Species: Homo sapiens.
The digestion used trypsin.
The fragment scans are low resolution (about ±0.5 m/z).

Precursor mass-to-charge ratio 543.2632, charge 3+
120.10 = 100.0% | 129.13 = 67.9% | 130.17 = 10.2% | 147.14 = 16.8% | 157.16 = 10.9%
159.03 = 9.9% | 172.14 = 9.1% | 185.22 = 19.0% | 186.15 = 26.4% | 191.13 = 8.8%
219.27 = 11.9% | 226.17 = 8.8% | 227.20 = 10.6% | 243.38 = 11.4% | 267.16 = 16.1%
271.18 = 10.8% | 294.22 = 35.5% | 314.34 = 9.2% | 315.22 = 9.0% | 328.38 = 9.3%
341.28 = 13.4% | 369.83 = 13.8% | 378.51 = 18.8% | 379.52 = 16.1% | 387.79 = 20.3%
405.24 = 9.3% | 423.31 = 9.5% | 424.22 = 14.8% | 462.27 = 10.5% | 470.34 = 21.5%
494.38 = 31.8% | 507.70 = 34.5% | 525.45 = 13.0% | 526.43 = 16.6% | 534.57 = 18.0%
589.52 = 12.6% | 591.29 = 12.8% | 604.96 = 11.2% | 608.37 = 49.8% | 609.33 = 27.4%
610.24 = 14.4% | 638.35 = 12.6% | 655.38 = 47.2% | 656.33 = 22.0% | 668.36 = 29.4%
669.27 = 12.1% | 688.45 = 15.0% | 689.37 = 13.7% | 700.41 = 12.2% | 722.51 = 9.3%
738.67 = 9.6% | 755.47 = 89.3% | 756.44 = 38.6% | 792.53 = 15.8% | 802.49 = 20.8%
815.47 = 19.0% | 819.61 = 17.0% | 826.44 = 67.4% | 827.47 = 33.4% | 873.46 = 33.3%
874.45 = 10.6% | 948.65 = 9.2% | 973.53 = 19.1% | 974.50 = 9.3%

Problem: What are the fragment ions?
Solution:
  147.14 y1
  294.22 y2
  423.31 y3
  494.38 y4
  608.37 y5
  755.47 y6
  826.44 y7
  973.53 y8
  186.15 b2
  526.43 b5
  655.38 b6
  328.38 b6++
  802.49 b7
  873.46 b8
  129.13 y1-H2O
  591.29 y5-NH3
  638.35 b6-NH3
  120.10 imm F
  656.33 b6 13C
  756.44 y6 13C
  827.47 y7 13C
  874.45 b8 13C
  974.50 y8 13C

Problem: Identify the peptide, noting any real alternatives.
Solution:
1. GKPENEFAFNAEFK: 0.99

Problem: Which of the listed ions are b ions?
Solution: b2, b5, b6, b7 and b8.

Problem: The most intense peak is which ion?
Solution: m/z: 120.10 | Ion: imm F | Description: the immonium ion of phenylalanine

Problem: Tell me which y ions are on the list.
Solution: y1, y2, y3, y4, y5, y6, y7 and y8.